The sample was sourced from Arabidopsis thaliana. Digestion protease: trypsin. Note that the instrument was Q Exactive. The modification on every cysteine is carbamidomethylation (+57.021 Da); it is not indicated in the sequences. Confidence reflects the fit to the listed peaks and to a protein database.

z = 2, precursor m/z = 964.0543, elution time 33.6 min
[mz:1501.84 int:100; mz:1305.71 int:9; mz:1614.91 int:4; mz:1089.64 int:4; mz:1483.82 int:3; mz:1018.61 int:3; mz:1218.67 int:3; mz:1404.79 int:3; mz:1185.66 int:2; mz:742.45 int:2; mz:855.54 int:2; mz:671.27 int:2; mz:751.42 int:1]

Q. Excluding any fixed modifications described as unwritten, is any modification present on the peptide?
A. No, nothing to report.

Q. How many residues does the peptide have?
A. A total of 18 residues.

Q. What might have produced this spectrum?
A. IAQIPVSEAYLGRVINAL (confidence 99%)

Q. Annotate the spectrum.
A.
y7+	742.45
y14++	751.42
y8+	855.54
y9+	1018.61
y10+	1089.64
b11+	1185.66
y11+	1218.67
y12+	1305.71
y13+	1404.79
y14-H2O+	1483.82
y14+	1501.84
y15+	1614.91

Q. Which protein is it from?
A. ATP synthase subunit alpha, chloroplastic (atpA, P56757), residues 95 to 112.

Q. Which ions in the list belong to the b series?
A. b11.

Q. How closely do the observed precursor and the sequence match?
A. Theoretical m/z = 964.0542, thus error = +0.1 ppm.